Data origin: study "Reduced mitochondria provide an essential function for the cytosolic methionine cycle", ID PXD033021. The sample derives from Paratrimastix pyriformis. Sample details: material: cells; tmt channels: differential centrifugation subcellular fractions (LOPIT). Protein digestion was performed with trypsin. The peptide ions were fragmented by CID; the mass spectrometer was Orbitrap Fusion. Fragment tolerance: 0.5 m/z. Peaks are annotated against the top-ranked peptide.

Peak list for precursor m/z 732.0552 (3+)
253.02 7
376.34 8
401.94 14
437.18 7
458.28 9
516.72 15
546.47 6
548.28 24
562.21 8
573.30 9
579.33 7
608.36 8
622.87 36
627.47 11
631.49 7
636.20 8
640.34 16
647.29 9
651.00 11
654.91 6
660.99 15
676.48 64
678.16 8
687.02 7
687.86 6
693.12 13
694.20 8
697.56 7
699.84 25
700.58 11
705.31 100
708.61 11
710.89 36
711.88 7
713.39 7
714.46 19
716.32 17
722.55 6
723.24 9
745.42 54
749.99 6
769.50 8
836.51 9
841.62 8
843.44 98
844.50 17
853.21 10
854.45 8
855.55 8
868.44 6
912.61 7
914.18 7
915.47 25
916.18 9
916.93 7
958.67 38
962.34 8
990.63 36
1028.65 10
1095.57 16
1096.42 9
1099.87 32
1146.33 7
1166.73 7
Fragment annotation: y3 (376.34) | b5++ (401.94) | b6++ (458.28) | y10++ (548.28) | y12-H2O++ (631.49) | y12++ (640.34) | b10++ (676.48) | b4 (705.31) | y14++ (745.42) | y8 (843.44) | y8 isotope (844.50) | b6 (915.47) | b7 (1028.65) | y10 (1095.57) | y10 isotope (1096.42) | y11 (1166.73)
Assignment: (tmt)-SIC(cam)DPILAHDPSGLLNSR (0.90)
Molecular formula: C91[13C]4H157N26[15N]O30S | Monoisotopic mass: 2193.1415 Da | Bonds covered: 7 of 17 | Protein match: Uncharacterized protein (PAPYR_4411, A0ABQ8UNR3) | Order taken from the database: S1-D4, H9-D10, P11-L15, N16-R18